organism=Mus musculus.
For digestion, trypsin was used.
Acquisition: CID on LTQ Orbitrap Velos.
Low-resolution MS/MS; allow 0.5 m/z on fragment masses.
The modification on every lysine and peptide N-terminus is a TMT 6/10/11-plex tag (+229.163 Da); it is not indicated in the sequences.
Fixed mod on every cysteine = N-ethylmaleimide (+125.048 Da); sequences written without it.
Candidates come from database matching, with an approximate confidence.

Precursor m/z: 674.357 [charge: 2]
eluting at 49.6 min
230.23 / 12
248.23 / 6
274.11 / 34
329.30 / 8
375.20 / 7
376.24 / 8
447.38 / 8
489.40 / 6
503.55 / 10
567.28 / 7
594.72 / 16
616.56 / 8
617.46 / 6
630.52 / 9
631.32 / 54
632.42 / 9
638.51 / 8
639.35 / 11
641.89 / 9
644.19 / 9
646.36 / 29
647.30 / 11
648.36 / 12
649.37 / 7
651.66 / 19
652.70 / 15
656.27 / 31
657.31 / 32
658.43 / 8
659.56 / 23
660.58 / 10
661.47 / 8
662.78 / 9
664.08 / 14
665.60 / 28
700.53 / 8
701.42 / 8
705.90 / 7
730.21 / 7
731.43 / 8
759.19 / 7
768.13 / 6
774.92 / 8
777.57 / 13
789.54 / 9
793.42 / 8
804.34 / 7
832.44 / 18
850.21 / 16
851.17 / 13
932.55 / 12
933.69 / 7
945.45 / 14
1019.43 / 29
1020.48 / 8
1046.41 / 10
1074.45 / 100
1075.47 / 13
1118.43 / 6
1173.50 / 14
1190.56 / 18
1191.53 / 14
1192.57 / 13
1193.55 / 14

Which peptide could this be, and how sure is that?
* VSGCMLEVR	0.99

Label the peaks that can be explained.
274.11 y2; 329.30 b1; 647.30 y5; 665.60 precursor-H2O++; 804.34 a5; 832.44 b5; 945.45 b6; 1019.43 y8; 1020.48 y8 iso1; 1074.45 b7; 1075.47 b7 iso1; 1173.50 b8

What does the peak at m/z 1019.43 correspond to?
The signal at m/z 1019.43 is annotated y8: the last 8 residues (SGCMLEVR), charge 1+.